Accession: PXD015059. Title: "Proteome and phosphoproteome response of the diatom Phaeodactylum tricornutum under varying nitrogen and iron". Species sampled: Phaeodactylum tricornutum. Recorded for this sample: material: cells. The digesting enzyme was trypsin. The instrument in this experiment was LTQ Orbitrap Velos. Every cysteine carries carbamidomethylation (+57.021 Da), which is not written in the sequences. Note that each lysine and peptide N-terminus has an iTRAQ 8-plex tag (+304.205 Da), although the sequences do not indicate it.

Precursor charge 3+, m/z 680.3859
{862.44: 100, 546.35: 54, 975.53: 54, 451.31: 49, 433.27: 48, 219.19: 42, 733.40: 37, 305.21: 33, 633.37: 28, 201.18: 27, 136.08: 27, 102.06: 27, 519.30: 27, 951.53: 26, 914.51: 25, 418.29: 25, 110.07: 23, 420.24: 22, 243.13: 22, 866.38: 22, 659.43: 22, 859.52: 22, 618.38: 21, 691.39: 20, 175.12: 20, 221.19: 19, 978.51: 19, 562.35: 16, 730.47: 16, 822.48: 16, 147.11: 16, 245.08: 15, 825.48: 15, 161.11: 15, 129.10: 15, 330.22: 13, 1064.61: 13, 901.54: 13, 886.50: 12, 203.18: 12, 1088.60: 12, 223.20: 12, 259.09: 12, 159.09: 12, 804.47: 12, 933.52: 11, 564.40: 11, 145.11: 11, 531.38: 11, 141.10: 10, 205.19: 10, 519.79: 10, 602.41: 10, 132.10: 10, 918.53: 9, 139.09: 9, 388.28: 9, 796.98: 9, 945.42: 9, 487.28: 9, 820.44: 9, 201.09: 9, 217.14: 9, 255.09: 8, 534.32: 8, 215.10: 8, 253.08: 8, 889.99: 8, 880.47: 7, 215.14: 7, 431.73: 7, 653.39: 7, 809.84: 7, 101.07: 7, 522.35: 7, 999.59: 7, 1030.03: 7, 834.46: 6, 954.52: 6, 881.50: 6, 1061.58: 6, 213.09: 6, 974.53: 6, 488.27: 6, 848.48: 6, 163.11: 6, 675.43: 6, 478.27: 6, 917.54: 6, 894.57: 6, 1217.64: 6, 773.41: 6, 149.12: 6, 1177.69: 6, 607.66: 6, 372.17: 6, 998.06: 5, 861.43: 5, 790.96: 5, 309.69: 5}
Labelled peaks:
ion	m/z
y(1)+	132.10
y(4)+	822.48
y(5)+	951.53
y(6)+	1064.61
y(7)+	1177.69
b(1)+	420.24
b(2)+	519.30
b(3)+	618.38
b(4)+	733.40
b(5)+	862.44
b(6)+	975.53
b(7)+	1088.60
b(8)+	1217.64
b(9)++	825.48
b(10)++	889.99
b(11)++	954.52
y(2)-H2O+	243.13
y(3)-H2O+	372.17
y(4)-H2O+	804.47
y(5)-H2O+	933.52
b(10)-NH3++	881.50
int. LEK	675.43
int. EKE	691.39
int. EKEE	820.44
E immonium	102.06
intact tag	305.21
Putative peptide: DVVDEILEKEEL
Reliability: 50%
Not ruled out: DVVDELLEKEEL (50%)
Leucine and isoleucine cannot be told apart here.
Neutral mass: 2038.136 Da